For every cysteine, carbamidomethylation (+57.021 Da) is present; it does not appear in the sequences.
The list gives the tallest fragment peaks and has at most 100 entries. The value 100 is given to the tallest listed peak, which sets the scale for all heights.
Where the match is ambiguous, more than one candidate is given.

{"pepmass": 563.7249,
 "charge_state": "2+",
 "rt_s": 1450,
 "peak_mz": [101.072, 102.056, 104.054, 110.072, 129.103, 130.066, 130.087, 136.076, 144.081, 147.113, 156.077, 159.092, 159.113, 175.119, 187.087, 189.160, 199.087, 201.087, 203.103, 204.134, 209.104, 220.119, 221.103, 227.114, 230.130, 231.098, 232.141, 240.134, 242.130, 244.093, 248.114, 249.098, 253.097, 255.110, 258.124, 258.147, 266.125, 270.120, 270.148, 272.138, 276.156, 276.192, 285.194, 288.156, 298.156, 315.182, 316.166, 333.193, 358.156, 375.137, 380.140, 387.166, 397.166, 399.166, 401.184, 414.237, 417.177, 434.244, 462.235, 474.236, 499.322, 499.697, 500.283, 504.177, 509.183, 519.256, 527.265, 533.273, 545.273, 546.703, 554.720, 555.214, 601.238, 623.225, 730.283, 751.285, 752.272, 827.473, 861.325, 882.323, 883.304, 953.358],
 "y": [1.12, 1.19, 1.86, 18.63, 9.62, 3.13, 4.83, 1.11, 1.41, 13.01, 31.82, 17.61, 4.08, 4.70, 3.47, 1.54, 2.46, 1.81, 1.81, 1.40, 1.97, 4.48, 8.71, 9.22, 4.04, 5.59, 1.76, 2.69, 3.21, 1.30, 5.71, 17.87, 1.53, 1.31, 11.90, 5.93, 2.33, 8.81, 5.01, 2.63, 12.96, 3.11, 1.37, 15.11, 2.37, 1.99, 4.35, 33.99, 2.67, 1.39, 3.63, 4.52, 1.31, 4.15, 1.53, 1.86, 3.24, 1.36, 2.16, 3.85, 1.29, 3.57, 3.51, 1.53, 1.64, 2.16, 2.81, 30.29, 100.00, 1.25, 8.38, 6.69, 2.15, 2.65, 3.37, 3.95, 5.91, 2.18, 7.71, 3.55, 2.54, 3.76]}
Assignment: QHMENEMAH
How sure: very strong, 99%
Competing matches: none
Explained intensity: 29%
Backbone bonds with an ion: 7 of 8
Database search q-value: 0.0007
Precursor neutral mass: 1125.435 Da
Peptide ends: one end was not made by the enzyme
Order not shown by the fragments: N5-E6
Peak annotations:
- a1+, 101.07
- E immonium, 102.06
- M immonium, 104.05
- H immonium, 110.07
- y1+, 156.08
- y2-H2O+, 209.10
- y2+, 227.11
- b2-H2O+, 248.11
- b2-NH3+, 249.10
- b2+, 266.13
- y3+, 358.16
- MEN internal, 375.14
- b3-NH3+, 380.14
- b3+, 397.17
- y8++, 499.70
- MENE internal, 504.18
- b4-NH3+, 509.18
- precursor-H2O++, 554.72
- precursor-NH3++, 555.21
- y5+, 601.24
- b5-NH3+, 623.23
- y6+, 730.28
- b6-H2O+, 751.29
- b6-NH3+, 752.27
- y7+, 861.33
- b7-H2O+, 882.32
- b7-NH3+, 883.30
- b8-H2O+, 953.36

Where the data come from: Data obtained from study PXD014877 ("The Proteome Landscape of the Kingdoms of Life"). Recorded for this sample: organism: Gallus gallus; fraction: high-pH fraction 7. Digested with trypsin. Measured on Q Exactive (HCD).